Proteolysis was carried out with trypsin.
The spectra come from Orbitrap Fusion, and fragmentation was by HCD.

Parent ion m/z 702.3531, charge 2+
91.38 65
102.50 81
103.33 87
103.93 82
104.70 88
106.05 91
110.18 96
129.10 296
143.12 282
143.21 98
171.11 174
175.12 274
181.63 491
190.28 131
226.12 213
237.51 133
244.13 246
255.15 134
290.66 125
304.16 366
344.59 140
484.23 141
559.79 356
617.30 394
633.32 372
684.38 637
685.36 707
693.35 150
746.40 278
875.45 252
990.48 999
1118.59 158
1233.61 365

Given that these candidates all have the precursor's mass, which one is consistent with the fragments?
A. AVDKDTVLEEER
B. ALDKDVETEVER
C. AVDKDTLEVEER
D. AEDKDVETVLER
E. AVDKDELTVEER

Which one? E, AVDKDELTVEER.

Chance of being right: 99%
Annotated peaks:
a2 143.12
b2 171.11
y1 175.12
int(DK) 244.13
y2 304.16
y9 2+ 559.79
y10 2+ 617.30
y5 633.32
p-H2O 2+ 693.35
y6 746.40
y7 875.45
y8 990.48
y9 1118.59
y10 1233.61